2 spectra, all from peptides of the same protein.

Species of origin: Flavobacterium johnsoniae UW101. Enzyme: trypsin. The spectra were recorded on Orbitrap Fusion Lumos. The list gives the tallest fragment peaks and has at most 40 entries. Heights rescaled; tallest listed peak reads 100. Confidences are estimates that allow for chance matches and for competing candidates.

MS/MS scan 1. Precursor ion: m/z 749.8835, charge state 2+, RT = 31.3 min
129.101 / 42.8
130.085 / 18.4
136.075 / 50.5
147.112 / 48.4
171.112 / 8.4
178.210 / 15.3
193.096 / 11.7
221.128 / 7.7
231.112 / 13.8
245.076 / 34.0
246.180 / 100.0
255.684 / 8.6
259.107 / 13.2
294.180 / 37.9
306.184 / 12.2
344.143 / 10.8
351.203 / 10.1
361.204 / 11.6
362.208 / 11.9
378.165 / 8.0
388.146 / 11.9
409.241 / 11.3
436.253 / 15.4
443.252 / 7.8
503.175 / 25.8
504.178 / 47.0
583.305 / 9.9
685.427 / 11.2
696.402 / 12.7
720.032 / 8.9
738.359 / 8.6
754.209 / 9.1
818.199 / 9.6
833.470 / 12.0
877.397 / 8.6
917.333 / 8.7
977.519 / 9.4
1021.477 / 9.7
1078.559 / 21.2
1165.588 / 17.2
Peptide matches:
* IGYSTGSHFIAAFK, 99%
Marked peaks:
* 129.101 = y1-H2O
* 130.085 = y1-NH3
* 136.075 = immonium Y
* 147.112 = y1
* 171.112 = b2
* 294.180 = y2
* 306.184 = a3
* 436.253 = y4
* 583.305 = y11^2
* 696.402 = y6
* 833.470 = y7
* 977.519 = y9
* 1078.559 = y10
* 1165.588 = y11

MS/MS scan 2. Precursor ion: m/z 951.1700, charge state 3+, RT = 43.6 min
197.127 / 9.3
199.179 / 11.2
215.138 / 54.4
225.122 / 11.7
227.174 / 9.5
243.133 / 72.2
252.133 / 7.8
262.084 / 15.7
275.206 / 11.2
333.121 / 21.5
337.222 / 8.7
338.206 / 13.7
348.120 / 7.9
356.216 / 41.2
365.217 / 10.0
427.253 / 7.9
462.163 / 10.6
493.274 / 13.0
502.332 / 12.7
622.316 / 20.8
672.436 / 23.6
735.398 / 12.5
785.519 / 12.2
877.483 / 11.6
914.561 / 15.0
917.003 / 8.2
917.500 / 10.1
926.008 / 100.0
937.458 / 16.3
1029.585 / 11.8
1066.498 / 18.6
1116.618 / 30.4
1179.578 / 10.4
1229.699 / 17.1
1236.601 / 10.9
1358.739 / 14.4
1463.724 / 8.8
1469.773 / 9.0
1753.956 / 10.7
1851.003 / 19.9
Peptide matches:
* EIIIANM[+15.9949]AEPPGLQELSDEIGLNLKK, 99%
Marked peaks:
* 199.179 = internal II-CO
* 215.138 = a2
* 225.122 = b2-H2O
* 227.174 = internal II
* 243.133 = b2
* 252.133 = internal PPG
* 262.084 = internal NM[+15.9949]
* 275.206 = y2
* 333.121 = internal ANM[+15.9949]
* 338.206 = b3-H2O
* 348.120 = internal M[+15.9949]AE
* 356.216 = b3
* 365.217 = internal PPGL
* 462.163 = internal NM[+15.9949]AE
* 493.274 = internal PPGLQ
* 502.332 = y4
* 622.316 = internal PPGLQE
* 672.436 = y6
* 735.398 = y13-NH3^2
* 785.519 = y7
* 877.483 = y16^2
* 914.561 = y8
* 917.003 = y17-H2O^2
* 917.500 = y17-NH3^2
* 926.008 = y17^2
* 1029.585 = y9
* 1116.618 = y10
* 1229.699 = y11
* 1358.739 = y12
* 1469.773 = y13-NH3
* 1753.956 = y16
* 1851.003 = y17

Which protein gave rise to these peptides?
Transcriptional regulator, AraC family (Fjoh_0941, A5FLE2).

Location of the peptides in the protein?
EIIIANMAEPPGLQELSDEIGLNLKK (192-217), IGYSTGSHFIAAFK (260-273).

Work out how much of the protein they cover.
Sequence coverage is 14% (40 of 291 residues).